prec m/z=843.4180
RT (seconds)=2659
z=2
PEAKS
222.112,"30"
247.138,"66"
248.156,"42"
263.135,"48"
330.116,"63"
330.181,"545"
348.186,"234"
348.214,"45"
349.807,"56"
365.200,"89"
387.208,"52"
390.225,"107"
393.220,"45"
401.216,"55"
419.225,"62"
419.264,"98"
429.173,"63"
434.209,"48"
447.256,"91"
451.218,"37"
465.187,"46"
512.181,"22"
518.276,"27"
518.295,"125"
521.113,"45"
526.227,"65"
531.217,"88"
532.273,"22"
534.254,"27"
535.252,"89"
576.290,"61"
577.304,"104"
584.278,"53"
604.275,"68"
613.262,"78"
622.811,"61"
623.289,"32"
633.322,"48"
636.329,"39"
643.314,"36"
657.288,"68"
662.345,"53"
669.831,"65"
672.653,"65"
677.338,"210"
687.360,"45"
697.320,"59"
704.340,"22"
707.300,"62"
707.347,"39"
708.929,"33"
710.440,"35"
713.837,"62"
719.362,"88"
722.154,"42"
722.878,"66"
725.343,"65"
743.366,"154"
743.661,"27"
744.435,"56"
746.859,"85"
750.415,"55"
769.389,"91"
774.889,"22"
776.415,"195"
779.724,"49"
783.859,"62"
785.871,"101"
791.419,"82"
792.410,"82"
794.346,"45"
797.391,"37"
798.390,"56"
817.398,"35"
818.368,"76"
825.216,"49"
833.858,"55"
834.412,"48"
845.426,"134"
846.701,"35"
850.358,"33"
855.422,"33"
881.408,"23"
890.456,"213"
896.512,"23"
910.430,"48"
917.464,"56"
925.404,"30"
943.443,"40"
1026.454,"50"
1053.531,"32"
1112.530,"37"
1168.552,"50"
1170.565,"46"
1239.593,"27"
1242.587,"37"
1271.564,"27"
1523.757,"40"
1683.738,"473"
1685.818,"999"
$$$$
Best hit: VTFVADYNVTGEAATK
Confidence: 99%
Modifications: none | Precursor error: -5.6 ppm | Matched intensity: 28% | Order not fixed by the main ion series: V1-T2, G11-A14, T15-K16
What each peak is: 248.156: y2; 330.181: b3-H2O; 348.186: b3; 419.264: a4; 447.256: b4; 518.295: b5; 576.290: y6; 633.322: b6; 669.831: y13++; 677.338: y7; 743.366: y14++; 776.415: y8; 834.412: parent-H2O++; 890.456: y9; 910.430: b8; 1053.531: y10; 1168.552: y11; 1239.593: y12

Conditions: Proteins were subjected to digestion with trypsin.